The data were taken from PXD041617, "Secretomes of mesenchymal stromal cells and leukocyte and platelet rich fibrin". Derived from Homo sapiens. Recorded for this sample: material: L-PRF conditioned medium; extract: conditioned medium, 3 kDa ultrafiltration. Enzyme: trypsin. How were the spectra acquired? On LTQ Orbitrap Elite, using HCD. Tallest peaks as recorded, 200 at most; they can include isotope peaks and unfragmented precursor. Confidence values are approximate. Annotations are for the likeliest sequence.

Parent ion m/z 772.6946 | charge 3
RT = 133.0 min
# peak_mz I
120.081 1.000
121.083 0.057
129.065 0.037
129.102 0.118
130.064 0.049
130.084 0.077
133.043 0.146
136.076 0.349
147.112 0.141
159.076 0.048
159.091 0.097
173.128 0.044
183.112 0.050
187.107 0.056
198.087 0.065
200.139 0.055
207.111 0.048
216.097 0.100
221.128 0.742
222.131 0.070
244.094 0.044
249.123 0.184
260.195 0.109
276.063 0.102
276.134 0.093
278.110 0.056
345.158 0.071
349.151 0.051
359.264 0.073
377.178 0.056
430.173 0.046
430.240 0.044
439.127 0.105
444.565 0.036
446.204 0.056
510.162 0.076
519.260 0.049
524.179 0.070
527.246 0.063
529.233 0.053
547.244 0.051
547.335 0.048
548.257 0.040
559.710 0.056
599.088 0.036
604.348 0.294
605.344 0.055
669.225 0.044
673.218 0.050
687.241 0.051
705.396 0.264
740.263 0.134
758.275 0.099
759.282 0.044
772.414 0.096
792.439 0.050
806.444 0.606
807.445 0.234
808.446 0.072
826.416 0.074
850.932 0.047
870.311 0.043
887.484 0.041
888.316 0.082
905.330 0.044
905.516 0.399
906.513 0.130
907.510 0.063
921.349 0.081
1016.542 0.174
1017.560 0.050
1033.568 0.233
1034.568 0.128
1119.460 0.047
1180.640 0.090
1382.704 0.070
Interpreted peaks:
147.112,y1 +K
260.195,y2 +L
359.264,y3 +V
547.335,y5 +GM
604.348,y6 +G
705.396,y7 +T
806.444,y8 +T
905.516,y9 +V
1033.568,y10 +Q
1180.640,y11 +F
249.123,b2 +TF
524.179,b4 +C[Carbamidomethyl]D
687.241,b5 +Y
758.275,b6 +A
921.349,b7 +Y
129.102,y1-H2O
130.084,y1-NH3
1016.542,y10-NH3
669.225,b5-H2O
740.263,b6-H2O
221.128,a2
159.076,int(TG)
198.087,int(NT-H2O)
216.097,int(NT)
276.063,int(C[Carbamidomethyl]D)
276.134,int(FQ)
278.110,int(YN)
345.158,int(GGMV)
349.151,int(AYN)
377.178,int(TFQ)
439.127,int(C[Carbamidomethyl]DY)
510.162,int(C[Carbamidomethyl]DYA)
120.081,Imm-F
133.043,Imm-C(cam)
136.076,Imm-Y
121.083,Imm-F M+1
222.131,a2 M+1
759.282,b6 M+1
807.445,y8 M+1
808.446,y8 M+2
906.513,y9 M+1
907.510,y9 M+2
1034.568,y10 M+1
Possible sequences: {"TFC[Carbamidomethyl]DYAYNTFQVTTGGMVLK": "99%"}
Chemical formula: C104H154N24O32S2 | Monoisotopic mass: 2315.0602 Da | Matched intensity: 80% | Bonds covered: 15 of 19 | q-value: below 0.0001 | Observed mass: 2315.062 Da | Stretches of unproven order: T1-F2, C3-D4, N8-T9, G16-M17